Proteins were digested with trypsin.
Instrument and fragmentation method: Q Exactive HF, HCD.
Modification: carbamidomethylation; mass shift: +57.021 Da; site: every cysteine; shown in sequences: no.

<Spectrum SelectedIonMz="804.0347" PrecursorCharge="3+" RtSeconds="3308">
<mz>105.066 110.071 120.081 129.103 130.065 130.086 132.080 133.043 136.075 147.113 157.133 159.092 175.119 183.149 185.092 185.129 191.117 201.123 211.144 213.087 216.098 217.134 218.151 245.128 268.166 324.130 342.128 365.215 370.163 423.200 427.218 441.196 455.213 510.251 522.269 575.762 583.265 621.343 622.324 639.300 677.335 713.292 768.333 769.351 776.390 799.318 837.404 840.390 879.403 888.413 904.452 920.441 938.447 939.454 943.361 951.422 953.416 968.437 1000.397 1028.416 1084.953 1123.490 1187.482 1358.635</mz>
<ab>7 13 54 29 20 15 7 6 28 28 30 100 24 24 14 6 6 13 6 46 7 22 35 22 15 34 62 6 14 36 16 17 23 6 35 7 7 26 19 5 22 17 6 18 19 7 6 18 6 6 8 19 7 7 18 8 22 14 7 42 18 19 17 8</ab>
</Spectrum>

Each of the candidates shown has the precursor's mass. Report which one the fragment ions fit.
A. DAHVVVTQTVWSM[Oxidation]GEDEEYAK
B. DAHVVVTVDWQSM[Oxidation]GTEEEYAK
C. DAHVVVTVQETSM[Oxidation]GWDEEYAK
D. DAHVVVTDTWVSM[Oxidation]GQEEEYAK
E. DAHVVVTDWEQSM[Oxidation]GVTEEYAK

The answer is D, DAHVVVTDTWVSM[Oxidation]GQEEEYAK.

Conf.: 99%
Peak identities:
147.11 → y1
218.15 → y2
510.25 → y4
639.30 → y5
768.33 → y6
953.42 → y8
1187.48 → y10
324.13 → b3
423.20 → b4
522.27 → b5
621.34 → b6
837.40 → b8
938.45 → b9
129.10 → y1-H2O
130.09 → y1-NH3
201.12 → y2-NH3
920.44 → b9-H2O
1123.49 → b20-H2O(2+)
110.07 → immonium H
136.08 → immonium Y
159.09 → immonium W
939.45 → b9 isotope